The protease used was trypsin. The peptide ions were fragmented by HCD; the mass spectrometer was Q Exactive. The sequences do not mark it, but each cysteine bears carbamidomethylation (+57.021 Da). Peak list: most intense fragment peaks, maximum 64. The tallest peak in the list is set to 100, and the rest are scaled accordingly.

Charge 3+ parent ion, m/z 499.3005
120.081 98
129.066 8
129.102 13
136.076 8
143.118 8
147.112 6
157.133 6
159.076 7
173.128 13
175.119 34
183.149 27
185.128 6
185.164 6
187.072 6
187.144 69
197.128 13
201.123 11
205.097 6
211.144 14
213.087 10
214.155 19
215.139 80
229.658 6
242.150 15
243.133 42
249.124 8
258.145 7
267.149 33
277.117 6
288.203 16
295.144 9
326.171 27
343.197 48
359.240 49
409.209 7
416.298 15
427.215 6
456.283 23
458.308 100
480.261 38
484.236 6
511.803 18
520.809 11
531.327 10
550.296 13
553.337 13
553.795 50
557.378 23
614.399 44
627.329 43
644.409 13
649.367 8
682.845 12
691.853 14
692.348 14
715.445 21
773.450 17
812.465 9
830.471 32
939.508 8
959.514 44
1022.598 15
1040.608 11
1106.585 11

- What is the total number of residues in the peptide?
  14 amino acid residues.

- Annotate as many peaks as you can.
  y(1) 175.119, y(2) 288.203, y(3) 359.240, y(4) 458.308, y(4)++ 229.658, y(5) 557.378, y(6) 614.399, y(7) 715.445, y(8) 830.471, y(10) 1040.608, y(10)++ 520.809, b(2) 215.139, b(3) 343.197, b(4) 456.283, b(5) 553.337, b(9) 939.508, y(8)-H2O 812.465, y(10)-H2O 1022.598, y(10)-H2O++ 511.803, b(2)-H2O 197.128, b(3)-NH3 326.171, a(2) 187.144, int. AL-CO 157.133, int. TG 159.076, int. IP-CO 183.149, int. AL 185.128, int. IP 211.144, int. LQ-CO 214.155, int. LQ 242.150, int. TGV 258.145, int. PIDT 427.215, int. PIDTG 484.236

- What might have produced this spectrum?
  1. TLQIPIDTGVVALR | secure, 99%
Probably mixed in: LEFFGEELDKLR/3 at m/z 499.26, with b(2) 243.133, y(3) 416.298, y(4) 531.327, y(5) 644.409, y(6) 773.450, y(8) 959.514, y(9) 1106.585